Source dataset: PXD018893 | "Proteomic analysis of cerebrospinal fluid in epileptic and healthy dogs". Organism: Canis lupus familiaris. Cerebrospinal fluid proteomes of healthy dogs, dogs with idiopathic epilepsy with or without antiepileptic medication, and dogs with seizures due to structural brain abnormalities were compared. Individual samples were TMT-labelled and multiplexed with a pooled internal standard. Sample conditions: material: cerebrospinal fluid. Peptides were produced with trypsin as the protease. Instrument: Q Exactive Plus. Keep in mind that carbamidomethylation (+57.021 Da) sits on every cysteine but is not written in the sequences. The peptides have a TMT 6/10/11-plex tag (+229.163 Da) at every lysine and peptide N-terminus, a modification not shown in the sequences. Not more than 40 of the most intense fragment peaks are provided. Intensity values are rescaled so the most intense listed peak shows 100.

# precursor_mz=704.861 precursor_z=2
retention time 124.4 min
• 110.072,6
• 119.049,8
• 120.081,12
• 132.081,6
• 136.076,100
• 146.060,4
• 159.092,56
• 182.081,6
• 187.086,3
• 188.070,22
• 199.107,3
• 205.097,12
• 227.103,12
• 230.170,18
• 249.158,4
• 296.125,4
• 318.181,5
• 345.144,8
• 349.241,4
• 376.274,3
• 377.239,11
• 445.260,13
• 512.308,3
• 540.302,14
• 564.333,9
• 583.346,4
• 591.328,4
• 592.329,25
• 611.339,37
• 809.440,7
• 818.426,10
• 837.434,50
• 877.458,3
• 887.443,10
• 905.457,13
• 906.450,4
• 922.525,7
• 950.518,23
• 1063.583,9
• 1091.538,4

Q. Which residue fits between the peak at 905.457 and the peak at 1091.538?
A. Observed difference: 186.081. Matching residue: tryptophan (W). Residue mass: 186.079.

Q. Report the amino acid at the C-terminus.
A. W (tryptophan).

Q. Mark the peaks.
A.
mz,ion
205.097,y1 +W
318.181,y2 +L
445.260,b2 +SQ
592.329,b3 +F
818.426,b5 +PE
905.457,b6 +S
1091.538,b7 +W
187.086,y1-18
887.443,b6-18
564.333,a3
877.458,a6
120.081,imm. F
159.092,imm. W
230.170,cleaved tag

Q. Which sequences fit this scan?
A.
1. SQFPESWLW (99%)

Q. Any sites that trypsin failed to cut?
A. Count: 0.

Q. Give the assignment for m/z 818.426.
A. The peak at m/z 818.426 belongs to b5, i.e. the first 5 residues (SQFPE), charge 1+.

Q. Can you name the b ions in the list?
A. b2, b3, b5, b6 and b7.

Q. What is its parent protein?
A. Complement C3 (C3, Q2UVX4, Bos taurus), residues 763 to 771; the same sequence is also encoded elsewhere (other genes: 1).